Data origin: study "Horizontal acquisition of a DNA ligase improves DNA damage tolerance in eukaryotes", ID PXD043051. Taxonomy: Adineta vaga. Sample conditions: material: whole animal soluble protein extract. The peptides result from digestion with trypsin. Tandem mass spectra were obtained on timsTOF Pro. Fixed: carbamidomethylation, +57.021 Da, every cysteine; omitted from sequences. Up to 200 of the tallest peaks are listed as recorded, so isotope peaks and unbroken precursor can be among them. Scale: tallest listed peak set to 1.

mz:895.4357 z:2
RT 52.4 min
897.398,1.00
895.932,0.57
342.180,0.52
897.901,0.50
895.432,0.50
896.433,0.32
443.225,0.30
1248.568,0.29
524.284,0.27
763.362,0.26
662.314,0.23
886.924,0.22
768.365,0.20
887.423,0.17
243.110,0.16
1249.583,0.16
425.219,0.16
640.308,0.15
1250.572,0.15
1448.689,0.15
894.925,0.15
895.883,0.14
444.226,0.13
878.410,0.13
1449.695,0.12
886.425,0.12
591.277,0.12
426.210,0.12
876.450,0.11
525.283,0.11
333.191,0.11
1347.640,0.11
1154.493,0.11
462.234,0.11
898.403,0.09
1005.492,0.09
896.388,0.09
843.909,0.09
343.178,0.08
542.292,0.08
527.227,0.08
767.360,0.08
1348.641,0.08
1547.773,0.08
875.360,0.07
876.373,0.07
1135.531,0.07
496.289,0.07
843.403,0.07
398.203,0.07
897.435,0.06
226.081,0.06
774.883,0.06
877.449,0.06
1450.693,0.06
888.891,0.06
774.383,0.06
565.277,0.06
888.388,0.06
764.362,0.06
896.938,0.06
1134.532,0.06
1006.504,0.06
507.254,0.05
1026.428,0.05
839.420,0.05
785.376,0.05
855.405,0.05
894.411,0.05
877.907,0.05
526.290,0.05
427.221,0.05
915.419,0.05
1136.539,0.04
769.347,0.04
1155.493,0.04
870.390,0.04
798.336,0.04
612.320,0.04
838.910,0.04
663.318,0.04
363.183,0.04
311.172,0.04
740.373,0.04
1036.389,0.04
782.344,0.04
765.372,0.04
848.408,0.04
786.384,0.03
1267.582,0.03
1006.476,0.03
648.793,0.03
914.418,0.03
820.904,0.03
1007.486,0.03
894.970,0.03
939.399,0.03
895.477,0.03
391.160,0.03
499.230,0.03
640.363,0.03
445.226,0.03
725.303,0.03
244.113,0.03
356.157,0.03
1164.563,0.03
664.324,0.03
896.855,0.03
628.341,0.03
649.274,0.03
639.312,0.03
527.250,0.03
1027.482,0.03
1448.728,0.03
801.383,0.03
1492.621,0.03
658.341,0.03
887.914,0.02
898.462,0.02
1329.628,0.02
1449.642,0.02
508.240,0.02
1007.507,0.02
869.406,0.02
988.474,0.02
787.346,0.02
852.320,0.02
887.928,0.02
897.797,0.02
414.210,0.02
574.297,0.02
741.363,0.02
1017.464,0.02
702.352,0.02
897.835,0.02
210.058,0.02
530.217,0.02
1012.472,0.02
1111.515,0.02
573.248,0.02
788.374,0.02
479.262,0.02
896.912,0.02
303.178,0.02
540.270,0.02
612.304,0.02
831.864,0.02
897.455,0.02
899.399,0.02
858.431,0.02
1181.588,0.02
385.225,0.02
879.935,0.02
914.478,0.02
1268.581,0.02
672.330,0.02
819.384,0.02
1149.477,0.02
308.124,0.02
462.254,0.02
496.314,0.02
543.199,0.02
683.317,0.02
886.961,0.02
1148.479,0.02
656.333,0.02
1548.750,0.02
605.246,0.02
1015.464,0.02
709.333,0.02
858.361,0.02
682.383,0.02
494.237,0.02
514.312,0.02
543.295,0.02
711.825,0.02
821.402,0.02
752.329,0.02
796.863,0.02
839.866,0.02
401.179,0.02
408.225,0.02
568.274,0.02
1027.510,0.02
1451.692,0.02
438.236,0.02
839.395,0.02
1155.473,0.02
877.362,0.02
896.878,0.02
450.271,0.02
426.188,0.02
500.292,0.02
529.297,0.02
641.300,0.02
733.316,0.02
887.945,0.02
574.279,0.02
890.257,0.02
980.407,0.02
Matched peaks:
* 897.398 = b8-NH3+
* 895.932 = precursor++ 13C
* 342.180 = b3+
* 895.432 = precursor++
* 896.433 = precursor++ 13C2
* 443.225 = b4+
* 1248.568 = y10+
* 524.284 = b5-H2O+
* 763.362 = y6+
* 662.314 = y5+
* 886.924 = precursor-NH3++
* 887.423 = precursor-NH3++ 13C
* 243.110 = b2+
* 425.219 = b4-H2O+
* 1448.689 = y12+
* 444.226 = y3-H2O+
* 1449.695 = y12+ 13C
* 886.425 = precursor-H2O++
* 591.277 = y4+
* 876.450 = y7+
* 525.283 = b5-H2O+ 13C
* 333.191 = y2+
* 1347.640 = y11+
* 462.234 = y3+
* 1005.492 = y8+
* 542.292 = b5+
* 767.360 = b7-H2O+
* 1348.641 = y11+ 13C
* 1547.773 = y13+
* 1135.531 = y9+ 13C
* 226.081 = b2-NH3+
* 774.883 = y13++ 13C
* 877.449 = y7+ 13C
* 1450.693 = y12+ 13C2
* 774.383 = y13++
* 764.362 = y6+ 13C
* 1134.532 = y9+
* 1006.504 = y8+ 13C
* 785.376 = b7+
* 526.290 = b5-H2O+ 13C2
* 1136.539 = y9+ 13C2
* 663.318 = y5+ 13C
* 765.372 = y6+ 13C2
* 786.384 = b7+ 13C
* 914.418 = b8+
* 445.226 = y3-H2O+ 13C
* 244.113 = b2+ 13C
* 664.324 = y5+ 13C2
* 628.341 = a6+
* 639.312 = b6-NH3+
* 1329.628 = y11-H2O+
* 1007.507 = y8+ 13C2
* 988.474 = y8-NH3+
* 887.928 = precursor-NH3++ 13C2
* 1111.515 = b10-NH3+
* 858.431 = y7-H2O+
* 1181.588 = b11-H2O+
* 656.333 = b6+
* 494.237 = y8-H2O++
* 543.295 = b5+ 13C
* 1027.510 = b9+
* 1451.692 = y12+ 13C3
Candidate: NQVTVNEELTAEEWK
Chance of being right: 0.99
Not ruled out: nothing close
Mods: none
Calculated monoisotopic mass: 1788.8530 Da
Error: +2.1 ppm
Intensity explained: 57%
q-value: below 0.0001